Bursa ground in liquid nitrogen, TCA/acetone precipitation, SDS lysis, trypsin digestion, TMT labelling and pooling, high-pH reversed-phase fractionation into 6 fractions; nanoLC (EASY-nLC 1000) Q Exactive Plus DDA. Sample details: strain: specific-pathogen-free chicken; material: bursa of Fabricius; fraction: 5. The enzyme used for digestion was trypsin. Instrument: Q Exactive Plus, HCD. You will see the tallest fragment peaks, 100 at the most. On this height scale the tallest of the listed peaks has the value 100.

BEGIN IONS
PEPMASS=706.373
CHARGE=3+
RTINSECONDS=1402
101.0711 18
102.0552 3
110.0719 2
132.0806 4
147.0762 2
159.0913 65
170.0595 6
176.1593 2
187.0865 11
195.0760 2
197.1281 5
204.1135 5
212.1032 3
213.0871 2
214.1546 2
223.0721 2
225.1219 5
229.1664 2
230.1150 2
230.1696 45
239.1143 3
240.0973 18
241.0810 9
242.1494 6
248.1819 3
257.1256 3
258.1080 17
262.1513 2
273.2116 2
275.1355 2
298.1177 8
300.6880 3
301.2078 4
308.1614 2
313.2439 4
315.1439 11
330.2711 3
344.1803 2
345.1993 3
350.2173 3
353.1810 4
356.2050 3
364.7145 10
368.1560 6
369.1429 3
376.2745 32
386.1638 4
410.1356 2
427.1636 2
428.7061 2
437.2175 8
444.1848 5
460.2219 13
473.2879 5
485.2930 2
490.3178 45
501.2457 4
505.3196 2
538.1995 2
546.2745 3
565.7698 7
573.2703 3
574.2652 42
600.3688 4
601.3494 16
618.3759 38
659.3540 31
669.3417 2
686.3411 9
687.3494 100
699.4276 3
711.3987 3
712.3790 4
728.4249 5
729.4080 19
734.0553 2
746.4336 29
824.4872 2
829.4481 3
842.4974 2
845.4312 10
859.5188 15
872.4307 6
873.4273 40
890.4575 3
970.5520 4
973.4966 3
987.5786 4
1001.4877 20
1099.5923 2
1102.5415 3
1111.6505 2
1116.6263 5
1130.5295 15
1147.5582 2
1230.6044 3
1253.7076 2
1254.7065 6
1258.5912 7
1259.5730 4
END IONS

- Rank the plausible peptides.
  [+229.1629]-DN[+0.9840]NIWQEQLQQNK[+229.1629]
How sure: 0.98
Competing matches: none close

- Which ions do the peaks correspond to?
  101.0711 Q immonium
102.0552 E immonium
159.0913 W immonium
214.1546 int QL-CO
230.1150 int QE-CO
230.1696 intact tag
240.0973 int QE-H2O
242.1494 int QL
257.1256 int QQ
258.1080 int QE
315.1439 int WQ
345.1993 b1
368.1560 int QEQ-H2O
376.2745 y1
386.1638 int QEQ
444.1848 int WQE
460.2219 b2
473.2879 y2-NH3
490.3178 y2
546.2745 a3
574.2652 b3
600.3688 y3-H2O
601.3494 y3-NH3
618.3759 y3
659.3540 a4
669.3417 b4-H2O
687.3494 b4
728.4249 y4-H2O
729.4080 y4-NH3
746.4336 y4
829.4481 y11++
842.4974 y5-NH3
845.4312 a5
859.5188 y5
873.4273 b5
970.5520 y6-NH3
973.4966 a6
987.5786 y6
1001.4877 b6
1099.5923 y7-NH3
1102.5415 a7
1116.6263 y7
1130.5295 b7
1258.5912 b8

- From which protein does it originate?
  Bifunctional glutamate/proline--tRNA ligase (EPRS, A0A3Q2TSP8), residues 130 to 142 (not unique: other genes encoding it, 1).

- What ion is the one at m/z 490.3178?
  The ion y2 gives the peak at m/z 490.3178; it corresponds to the last 2 residues (NK), charge 1+.

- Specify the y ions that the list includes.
  y1, y2, y3, y4, y5, y6, y7 and y11.

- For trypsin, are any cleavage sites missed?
  No, none.